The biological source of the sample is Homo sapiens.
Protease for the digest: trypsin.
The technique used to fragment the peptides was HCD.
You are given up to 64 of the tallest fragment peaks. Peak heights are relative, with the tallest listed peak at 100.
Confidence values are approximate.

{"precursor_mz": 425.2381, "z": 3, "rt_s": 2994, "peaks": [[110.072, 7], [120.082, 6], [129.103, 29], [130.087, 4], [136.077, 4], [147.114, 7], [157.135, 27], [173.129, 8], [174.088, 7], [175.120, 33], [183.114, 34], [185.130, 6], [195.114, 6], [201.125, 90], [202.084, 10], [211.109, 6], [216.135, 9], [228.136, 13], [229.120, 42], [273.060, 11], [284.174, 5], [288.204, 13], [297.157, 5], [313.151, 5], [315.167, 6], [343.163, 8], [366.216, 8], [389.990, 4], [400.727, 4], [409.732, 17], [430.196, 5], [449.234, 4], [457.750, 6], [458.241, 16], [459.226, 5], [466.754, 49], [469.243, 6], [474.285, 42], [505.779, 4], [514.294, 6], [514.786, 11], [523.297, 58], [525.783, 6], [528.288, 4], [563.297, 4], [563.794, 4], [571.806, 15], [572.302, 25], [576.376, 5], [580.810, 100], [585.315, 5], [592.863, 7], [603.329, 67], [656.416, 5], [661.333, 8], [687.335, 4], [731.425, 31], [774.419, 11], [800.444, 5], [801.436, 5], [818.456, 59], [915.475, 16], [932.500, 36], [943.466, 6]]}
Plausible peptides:
1) LDLNSKEWIR, 0.99
Modified residues: none; Molecular formula: C57H92N16O17; Calculated monoisotopic mass: 1272.6826 Da; Error: +7.7 ppm; Share of listed intensity explained: 78%; Protein: F-box only protein 42 (FBXO42, Q6P3S6); Location: 154-163; Organism: Homo sapiens; Order taken from the database: none
Assignments:
  175.120 y1+ +R
  288.204 y2+ +I
  474.285 y3+ +W
  603.329 y4+ +E
  731.425 y5+ +K
  366.216 y5++
  818.456 y6+ +S
  409.732 y6++
  932.500 y7+ +N
  466.754 y7++
  523.297 y8++ +L
  580.810 y9++ +D
  229.120 b2+ +LD
  585.315 y4-H2O+
  800.444 y6-H2O+
  801.436 y6-NH3+
  400.727 y6-H2O++
  915.475 y7-NH3+
  457.750 y7-H2O++
  458.241 y7-NH3++
  514.294 y8-H2O++
  514.786 y8-NH3++
  571.806 y9-H2O++
  572.302 y9-NH3++
  211.109 b2-H2O+
  201.125 a2+
  174.088 int NS-CO
  202.084 int NS
  216.135 int SK
  228.136 int LN
  297.157 int LNS-H2O
  315.167 int LNS
  343.163 int DLN
  430.196 int DLNS
  459.226 int NSKE